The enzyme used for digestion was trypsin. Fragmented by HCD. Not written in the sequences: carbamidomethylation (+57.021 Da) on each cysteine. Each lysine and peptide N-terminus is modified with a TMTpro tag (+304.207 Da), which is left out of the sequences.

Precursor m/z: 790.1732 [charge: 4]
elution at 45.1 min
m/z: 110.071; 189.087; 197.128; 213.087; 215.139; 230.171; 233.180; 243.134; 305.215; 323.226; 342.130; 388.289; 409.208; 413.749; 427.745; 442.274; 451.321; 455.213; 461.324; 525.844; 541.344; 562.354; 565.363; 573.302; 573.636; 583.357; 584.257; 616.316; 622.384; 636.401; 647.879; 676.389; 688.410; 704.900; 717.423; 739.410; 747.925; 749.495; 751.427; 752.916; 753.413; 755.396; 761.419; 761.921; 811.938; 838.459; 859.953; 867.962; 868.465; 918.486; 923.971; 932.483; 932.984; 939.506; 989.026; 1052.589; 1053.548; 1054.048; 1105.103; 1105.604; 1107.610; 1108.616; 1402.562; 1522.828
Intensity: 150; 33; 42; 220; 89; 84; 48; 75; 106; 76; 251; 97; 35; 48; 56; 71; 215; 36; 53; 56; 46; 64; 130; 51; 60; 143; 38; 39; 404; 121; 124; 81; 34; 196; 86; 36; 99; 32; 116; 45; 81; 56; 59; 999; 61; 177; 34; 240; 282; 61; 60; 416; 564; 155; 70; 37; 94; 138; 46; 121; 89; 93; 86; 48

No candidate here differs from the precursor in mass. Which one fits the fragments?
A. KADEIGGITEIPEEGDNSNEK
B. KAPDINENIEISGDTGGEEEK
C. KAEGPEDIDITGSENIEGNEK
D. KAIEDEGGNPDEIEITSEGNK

D, i.e. KAIEDEGGNPDEIEITSEGNK.

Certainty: 0.99
Assigned peaks: 451.321: y1+; 565.363: y2+; 622.384: y3+; 751.427: y4+; 838.459: y5+; 939.506: y6+; 1052.589: y7+; 461.324: b3++; 525.844: b4++; 583.357: b5++; 647.879: b6++; 676.389: b7++; 704.900: b8++; 1522.828: b9+; 761.921: b9++; 867.962: b11++; 932.483: b12++; 989.026: b13++; 1053.548: b14++; 752.916: b9-H2O++; 753.413: b9-NH3++; 923.971: b12-NH3++; 189.087: int(TS); 197.128: int(IT-H2O); 213.087: int(PD); 215.139: int(IT); 243.134: int(IE); 342.130: int(PDE); 455.213: int(PDEI); 584.257: int(PDEIE); 305.215: intact tag; 868.465: b11++ M+1; 932.984: b12++ M+1; 1054.048: b14++ M+1